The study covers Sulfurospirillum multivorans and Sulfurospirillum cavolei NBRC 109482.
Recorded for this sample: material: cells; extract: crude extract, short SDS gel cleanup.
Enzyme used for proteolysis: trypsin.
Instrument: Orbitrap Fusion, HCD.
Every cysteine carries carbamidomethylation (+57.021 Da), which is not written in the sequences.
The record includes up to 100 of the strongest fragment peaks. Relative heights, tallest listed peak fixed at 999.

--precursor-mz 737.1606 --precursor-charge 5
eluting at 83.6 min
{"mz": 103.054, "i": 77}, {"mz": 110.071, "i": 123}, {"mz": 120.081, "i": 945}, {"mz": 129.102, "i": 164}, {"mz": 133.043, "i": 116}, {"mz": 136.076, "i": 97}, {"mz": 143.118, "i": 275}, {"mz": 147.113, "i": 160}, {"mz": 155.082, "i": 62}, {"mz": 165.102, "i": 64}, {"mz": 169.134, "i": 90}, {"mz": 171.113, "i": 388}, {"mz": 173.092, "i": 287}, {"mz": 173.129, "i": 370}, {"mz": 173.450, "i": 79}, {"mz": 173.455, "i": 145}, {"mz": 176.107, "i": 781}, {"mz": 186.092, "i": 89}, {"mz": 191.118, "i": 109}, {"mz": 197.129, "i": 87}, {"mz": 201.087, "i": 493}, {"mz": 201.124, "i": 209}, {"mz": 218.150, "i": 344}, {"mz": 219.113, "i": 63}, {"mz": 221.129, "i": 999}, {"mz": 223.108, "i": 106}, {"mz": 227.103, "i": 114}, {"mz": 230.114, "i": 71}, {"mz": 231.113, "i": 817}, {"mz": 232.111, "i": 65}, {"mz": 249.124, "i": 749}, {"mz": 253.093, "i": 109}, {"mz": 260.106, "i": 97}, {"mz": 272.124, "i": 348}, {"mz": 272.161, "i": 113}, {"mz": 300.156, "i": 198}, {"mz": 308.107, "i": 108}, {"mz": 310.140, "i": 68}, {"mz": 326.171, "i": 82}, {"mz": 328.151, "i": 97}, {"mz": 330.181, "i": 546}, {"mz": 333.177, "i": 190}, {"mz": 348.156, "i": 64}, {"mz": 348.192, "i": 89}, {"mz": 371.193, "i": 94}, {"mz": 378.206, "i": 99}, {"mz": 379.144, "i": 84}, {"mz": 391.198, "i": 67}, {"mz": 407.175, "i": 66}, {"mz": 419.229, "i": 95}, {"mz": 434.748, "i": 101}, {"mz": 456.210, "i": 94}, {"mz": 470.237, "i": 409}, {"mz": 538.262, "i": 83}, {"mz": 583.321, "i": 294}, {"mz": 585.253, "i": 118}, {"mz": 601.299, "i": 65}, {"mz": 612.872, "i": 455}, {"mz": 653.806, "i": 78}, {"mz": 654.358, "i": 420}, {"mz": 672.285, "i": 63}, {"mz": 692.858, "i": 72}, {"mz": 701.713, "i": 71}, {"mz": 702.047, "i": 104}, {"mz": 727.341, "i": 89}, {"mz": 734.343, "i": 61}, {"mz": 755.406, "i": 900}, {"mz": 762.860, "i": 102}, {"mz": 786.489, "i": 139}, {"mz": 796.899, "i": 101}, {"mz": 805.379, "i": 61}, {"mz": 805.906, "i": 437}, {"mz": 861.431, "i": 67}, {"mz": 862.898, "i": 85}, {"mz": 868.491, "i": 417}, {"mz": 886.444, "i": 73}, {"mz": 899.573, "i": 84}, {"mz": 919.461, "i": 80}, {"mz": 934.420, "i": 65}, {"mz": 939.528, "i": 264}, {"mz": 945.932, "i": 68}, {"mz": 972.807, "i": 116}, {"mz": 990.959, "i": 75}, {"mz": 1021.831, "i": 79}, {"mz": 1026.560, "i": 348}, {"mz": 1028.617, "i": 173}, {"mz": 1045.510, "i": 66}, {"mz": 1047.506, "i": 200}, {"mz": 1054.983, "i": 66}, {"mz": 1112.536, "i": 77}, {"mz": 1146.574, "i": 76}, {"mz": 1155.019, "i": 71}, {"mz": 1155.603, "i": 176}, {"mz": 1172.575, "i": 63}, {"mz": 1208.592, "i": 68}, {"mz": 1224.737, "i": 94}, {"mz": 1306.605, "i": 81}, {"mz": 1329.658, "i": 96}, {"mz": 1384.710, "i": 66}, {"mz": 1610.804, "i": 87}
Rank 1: FTVAEAFCVLEAHISHMQPETQESALTALHDAK, 0.99
Calculated monoisotopic mass: 3680.7603 Da; Matched intensity: 75%; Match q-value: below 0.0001
Identified fragments:
110.071,imm. H
120.081,imm. F
129.102,y1-H2O
133.043,imm. C(cam)
143.118,int VA-CO
147.113,y1
155.082,int TA-H2O
171.113,int VA
173.092,int TA
191.118,int AF-CO
201.087,int AE
201.124,y2-NH3
218.150,y2
219.113,int AF
221.129,a2
227.103,int PE
230.114,int TQ
231.113,b2-H2O
232.111,int CV-CO
249.124,b2
253.093,int HD
260.106,int CV
272.124,int AEA
272.161,int TVA
300.156,int VAE
308.107,int FC
310.140,int PET-H2O
328.151,int PET
330.181,b3-H2O
333.177,y3
348.156,int EAF
348.192,b3
371.193,int VAEA
378.206,y7(2+)
379.144,int AFC
407.175,int FCV
419.229,b4
434.748,y8(2+)
456.210,int QPET
470.237,y4
583.321,y5
585.253,int PETQE
601.299,b6-H2O
654.358,y6
672.285,int PETQES
692.858,y13(2+)
755.406,y7
796.899,y15-H2O(2+)
805.906,y15(2+)
868.491,y8
886.444,y24(3+)
919.461,y25(3+)
939.528,y9
972.807,y26(3+)
1021.831,y27(3+)
1026.560,y10
1045.510,y28(3+)
1047.506,y19(2+)
1155.603,y11
1172.575,y21(2+)
1384.710,y13
1610.804,y15